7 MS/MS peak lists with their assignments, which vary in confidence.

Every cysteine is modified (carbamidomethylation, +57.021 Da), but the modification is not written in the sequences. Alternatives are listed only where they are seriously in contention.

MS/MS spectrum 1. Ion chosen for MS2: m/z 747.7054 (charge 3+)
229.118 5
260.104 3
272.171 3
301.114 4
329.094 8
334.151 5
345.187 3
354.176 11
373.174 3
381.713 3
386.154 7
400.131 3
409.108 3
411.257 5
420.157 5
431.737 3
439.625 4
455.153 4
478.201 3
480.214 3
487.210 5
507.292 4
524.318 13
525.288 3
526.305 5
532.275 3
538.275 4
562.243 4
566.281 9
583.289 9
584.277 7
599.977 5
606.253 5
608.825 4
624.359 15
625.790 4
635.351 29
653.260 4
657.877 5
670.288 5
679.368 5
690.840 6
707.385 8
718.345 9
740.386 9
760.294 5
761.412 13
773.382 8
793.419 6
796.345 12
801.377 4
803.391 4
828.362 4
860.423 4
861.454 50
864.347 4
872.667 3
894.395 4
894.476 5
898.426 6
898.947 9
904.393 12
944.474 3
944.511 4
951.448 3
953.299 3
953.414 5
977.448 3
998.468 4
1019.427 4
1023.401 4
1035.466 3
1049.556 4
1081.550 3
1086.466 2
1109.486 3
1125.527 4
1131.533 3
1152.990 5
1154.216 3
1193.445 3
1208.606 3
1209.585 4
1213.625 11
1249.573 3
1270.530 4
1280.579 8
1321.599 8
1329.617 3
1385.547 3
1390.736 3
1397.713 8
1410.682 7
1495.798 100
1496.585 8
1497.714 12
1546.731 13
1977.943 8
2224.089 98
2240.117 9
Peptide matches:
* QGIFHIHEACSSIHVNHVR [good]
Theoretical neutral mass: 2240.1021 Da
Ions assigned: y4 at 525.288, b5-17 at 566.281, b5 at 583.289, y5 at 624.359, b6-17 at 679.368, y6 at 761.412, y13(2+) at 773.382, y15(2+) at 898.426, b8-18 at 944.474, y8-17 at 944.511, y10 at 1208.606, b11 at 1280.579

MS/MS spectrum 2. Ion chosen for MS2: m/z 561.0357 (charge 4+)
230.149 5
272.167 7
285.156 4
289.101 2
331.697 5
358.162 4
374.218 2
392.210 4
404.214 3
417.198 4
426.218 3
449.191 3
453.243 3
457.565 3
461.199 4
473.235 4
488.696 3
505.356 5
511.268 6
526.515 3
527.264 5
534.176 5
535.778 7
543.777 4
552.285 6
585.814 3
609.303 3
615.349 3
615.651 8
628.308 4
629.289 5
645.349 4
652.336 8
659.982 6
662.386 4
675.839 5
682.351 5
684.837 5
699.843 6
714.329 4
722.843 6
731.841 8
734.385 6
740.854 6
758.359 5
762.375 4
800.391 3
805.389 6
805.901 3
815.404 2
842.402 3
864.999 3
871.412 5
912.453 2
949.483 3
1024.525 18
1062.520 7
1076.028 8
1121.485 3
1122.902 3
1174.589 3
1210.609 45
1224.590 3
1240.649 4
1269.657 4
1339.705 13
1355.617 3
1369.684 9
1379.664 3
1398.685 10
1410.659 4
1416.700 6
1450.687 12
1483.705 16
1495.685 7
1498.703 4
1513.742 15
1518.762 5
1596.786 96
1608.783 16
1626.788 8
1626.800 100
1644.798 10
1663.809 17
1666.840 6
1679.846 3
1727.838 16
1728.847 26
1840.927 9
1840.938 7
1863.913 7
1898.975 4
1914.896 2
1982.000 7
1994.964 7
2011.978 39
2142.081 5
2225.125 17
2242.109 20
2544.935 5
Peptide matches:
* TKNGITCQKWSSTSPHRPR [firm]
Theoretical neutral mass: 2240.1233 Da
Ions assigned: b2 at 230.149, y2 at 272.167, NGI internal at 285.156, y5(2+) at 331.697, y10(3+) at 404.214, b14(3+) at 527.264, y18(4+) at 535.778, b10(2+) at 609.303, b6 at 615.349, y5-17 at 645.349, y5 at 662.386, b7-17 at 758.359, y13-17(2+) at 805.389, y15-17(2+) at 912.453, y16(2+) at 949.483, y9 at 1024.525, y10 at 1210.609, y13-18 at 1608.783, y13 at 1626.788, y14 at 1727.838, y14 13C at 1728.847, y15 at 1840.927, y17-17 at 1994.964, y17 at 2011.978

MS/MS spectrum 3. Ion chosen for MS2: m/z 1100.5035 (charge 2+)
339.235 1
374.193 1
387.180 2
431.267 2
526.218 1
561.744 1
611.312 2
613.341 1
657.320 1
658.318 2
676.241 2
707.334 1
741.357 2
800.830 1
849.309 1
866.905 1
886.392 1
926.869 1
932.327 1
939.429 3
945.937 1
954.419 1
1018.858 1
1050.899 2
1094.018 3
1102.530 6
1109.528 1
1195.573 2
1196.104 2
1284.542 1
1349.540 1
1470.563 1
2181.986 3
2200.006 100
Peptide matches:
* AIEDDLMKTEDEYETLER [tentative]
Ions assigned: b5-18 at 526.218, b6 at 657.320, y14(2+) at 886.392, y7 at 939.429, y10 at 1284.542, prec at 2200.006

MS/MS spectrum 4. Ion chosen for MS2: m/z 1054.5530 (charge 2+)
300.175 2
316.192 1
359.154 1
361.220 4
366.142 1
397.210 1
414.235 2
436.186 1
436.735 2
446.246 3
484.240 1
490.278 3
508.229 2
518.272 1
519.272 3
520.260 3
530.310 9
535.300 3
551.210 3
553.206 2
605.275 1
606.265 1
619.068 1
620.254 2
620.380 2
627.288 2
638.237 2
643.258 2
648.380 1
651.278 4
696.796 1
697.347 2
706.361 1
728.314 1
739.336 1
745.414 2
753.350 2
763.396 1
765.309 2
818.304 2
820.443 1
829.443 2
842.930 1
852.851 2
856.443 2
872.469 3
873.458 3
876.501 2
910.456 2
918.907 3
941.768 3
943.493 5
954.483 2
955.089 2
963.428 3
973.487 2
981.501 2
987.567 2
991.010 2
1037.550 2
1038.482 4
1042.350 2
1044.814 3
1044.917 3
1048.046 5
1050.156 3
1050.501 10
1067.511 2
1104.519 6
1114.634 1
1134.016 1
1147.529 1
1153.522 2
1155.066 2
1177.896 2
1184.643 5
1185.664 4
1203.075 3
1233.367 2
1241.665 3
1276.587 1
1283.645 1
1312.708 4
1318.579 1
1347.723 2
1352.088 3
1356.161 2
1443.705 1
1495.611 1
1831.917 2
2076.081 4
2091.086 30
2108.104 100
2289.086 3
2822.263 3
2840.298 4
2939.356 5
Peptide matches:
* QGIVHLDLKPENIMCVNK [good]
Theoretical neutral mass: 2107.0918 Da
Ions assigned: b5-17 at 518.272, y4 at 520.260, b5 at 535.300, b6 at 648.380, b7 at 763.396, b8 at 876.501, b17(2+) at 981.501, b9-17 at 987.567, y9 at 1104.519, y12-17 at 1443.705, prec at 2108.104

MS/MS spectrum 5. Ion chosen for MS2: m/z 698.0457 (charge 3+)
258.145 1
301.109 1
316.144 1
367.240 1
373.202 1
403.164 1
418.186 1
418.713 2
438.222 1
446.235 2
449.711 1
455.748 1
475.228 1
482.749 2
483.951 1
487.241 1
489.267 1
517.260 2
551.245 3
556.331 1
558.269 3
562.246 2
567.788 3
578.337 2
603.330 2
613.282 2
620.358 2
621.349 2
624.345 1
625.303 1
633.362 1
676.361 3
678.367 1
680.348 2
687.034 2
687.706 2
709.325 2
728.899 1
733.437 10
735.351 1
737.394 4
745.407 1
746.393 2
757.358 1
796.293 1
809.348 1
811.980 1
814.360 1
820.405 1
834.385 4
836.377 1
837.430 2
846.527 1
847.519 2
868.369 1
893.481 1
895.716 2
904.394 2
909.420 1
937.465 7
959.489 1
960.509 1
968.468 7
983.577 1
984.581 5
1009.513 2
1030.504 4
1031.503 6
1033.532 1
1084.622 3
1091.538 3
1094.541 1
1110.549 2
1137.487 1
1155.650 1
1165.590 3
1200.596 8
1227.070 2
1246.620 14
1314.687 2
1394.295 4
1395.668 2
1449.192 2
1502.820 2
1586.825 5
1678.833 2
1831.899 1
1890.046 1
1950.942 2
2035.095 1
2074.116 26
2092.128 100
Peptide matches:
* RPIMSNHTATHILNFALR [firm]
Theoretical neutral mass: 2091.1160 Da
Ions assigned: b3 at 367.240, b7(2+) at 418.713, y10(2+) at 578.337, y5-17 at 603.330, y5 at 620.358, b12(2+) at 680.348, y6 at 733.437, y13-18(2+) at 745.407, y7 at 846.527, b8 at 937.465, y8 at 983.577, y9 at 1084.622, b10-18 at 1091.538, y10 at 1155.650, b11 at 1246.620, b14 at 1586.825, prec at 2092.128

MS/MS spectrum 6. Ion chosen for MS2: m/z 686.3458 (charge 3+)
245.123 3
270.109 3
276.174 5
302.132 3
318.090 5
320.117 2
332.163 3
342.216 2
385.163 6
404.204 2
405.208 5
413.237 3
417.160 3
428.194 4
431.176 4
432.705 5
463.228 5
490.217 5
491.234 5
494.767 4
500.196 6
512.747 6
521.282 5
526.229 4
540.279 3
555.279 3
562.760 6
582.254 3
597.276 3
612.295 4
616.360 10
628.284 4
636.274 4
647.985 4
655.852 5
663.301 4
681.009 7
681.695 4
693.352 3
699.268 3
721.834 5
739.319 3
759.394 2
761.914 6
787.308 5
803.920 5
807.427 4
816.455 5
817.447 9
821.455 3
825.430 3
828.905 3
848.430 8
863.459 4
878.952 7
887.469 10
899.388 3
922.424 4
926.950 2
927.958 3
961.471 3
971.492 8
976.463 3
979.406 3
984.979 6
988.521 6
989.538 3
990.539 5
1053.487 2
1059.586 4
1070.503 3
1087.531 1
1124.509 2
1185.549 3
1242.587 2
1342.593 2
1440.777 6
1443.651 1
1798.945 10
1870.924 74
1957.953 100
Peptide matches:
* VSDDTVMHLATAEALVEAGK [firm]
Theoretical neutral mass: 2056.0147 Da
Ions assigned: b3 at 302.132, SDD internal at 318.090, TVM internal at 332.163, EALV internal at 413.237, b4 at 417.160, DDTV internal at 431.176, y10(2+) at 494.767, b5-18 at 500.196, y11-18(2+) at 521.282, b12-18(2+) at 612.295, y6 at 616.360, y15-17(2+) at 761.914, y8 at 816.455, y9 at 887.469, y18-18(2+) at 926.950, y10-17 at 971.492, y10 at 988.521, y11 at 1059.586, y14 at 1440.777, y18 at 1870.924, y19 at 1957.953

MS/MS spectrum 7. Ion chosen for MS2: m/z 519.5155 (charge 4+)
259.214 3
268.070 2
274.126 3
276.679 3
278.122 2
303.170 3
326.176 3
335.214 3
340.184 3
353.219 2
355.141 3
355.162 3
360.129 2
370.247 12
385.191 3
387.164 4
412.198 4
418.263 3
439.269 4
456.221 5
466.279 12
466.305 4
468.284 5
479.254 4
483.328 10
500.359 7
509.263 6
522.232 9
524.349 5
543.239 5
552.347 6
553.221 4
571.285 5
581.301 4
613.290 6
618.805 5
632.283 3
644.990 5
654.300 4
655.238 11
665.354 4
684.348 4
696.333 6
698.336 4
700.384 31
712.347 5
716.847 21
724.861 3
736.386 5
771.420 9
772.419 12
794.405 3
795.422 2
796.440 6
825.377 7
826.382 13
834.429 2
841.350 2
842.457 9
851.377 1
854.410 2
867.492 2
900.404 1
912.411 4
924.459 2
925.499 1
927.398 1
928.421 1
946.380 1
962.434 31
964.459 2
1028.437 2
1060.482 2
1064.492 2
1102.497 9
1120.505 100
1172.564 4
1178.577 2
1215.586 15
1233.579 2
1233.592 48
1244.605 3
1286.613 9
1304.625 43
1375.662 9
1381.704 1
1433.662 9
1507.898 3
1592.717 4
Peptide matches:
* KQLLCGAAIGTHEDDKYR [firm]
Theoretical neutral mass: 2074.0266 Da
Ions assigned: b3-17 at 353.219, y8(3+) at 355.162, b3 at 370.247, y3 at 466.279, b4-17 at 466.305, b4 at 483.328, y4 at 581.301, y5 at 696.333, b6 at 700.384, y13(2+) at 716.847, b7 at 771.420, y6 at 825.377, b8 at 842.457, y7 at 962.434, y9-18 at 1102.497, y9 at 1120.505, y10-18 at 1215.586, y10 at 1233.592, y11-18 at 1286.613, y11 at 1304.625, y12 at 1375.662, y14 at 1592.717

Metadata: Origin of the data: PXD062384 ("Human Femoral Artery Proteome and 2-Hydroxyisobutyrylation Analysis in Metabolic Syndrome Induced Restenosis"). The sample is from Homo sapiens. Digestion was done with trypsin. Acquired on timsTOF Pro. Fragment peaks have been charge-reduced to 1+ wherever their charge could be determined.